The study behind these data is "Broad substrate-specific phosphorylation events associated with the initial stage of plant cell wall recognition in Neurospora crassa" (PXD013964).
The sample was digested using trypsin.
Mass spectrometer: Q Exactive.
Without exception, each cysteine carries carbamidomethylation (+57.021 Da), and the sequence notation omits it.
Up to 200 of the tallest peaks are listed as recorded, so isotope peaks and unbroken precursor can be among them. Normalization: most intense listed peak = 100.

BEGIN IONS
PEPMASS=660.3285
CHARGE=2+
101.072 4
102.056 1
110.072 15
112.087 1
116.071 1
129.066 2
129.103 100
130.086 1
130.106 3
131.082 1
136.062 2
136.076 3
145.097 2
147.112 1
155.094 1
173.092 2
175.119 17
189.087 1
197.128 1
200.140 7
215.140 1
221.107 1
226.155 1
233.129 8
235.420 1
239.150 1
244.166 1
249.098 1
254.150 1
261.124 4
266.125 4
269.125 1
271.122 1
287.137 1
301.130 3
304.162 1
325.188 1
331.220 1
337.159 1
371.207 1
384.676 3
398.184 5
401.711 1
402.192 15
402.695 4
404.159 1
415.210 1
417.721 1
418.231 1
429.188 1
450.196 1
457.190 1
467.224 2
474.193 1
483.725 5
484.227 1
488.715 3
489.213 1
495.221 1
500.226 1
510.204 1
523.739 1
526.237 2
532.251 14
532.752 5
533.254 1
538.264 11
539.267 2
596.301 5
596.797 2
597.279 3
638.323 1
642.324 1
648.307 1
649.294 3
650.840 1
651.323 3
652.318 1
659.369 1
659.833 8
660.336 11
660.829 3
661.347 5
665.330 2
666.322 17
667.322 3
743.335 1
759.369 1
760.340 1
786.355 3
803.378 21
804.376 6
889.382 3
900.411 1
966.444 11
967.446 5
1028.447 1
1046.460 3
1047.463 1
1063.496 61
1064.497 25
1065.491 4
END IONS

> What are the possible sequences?
GAKPYHQAYER
Chance of being right: 99%

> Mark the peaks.
175.119: y1
304.162: y2
467.224: y3
538.264: y4
666.322: y5
803.378: y6
402.192: y6²⁺
966.444: y7
483.725: y7²⁺
1063.496: y8
532.251: y8²⁺
596.301: y9²⁺
129.066: b2
287.137: y2-NH3
450.196: y3-NH3
648.307: y5-H2O
649.294: y5-NH3
786.355: y6-NH3
1046.460: y8-NH3
523.739: y8-NH3²⁺
239.150: b3-H2O
101.072: a2
651.323: parent-H2O²⁺
200.140: internal-AK
226.155: internal-KP
233.129: internal-PY-CO
261.124: internal-PY
266.125: internal-HQ
301.130: internal-YH
337.159: internal-HQA
398.184: internal-PYH
429.188: internal-YHQ
500.226: internal-YHQA
526.237: internal-PYHQ
597.279: internal-PYHQA
760.340: internal-PYHQAY
102.056: Imm-E
110.072: Imm-H
112.087: Imm-R-NH3
136.076: Imm-Y
402.695: y6²⁺ iso1
484.227: y7²⁺ iso1
532.752: y8²⁺ iso1
533.254: y8²⁺ iso2
539.267: y4 iso1
596.797: y9²⁺ iso1
667.322: y5 iso1
804.376: y6 iso1
967.446: y7 iso1
1047.463: y8-NH3 iso1
1064.497: y8 iso1
1065.491: y8 iso2

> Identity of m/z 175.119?
At m/z 175.119: y1, corresponding to the last residue (R), charge 1+.

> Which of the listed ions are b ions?
b2.

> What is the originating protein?
Formyltetrahydrofolate deformylase (NCU09911, Q7S145), residues 204 to 214.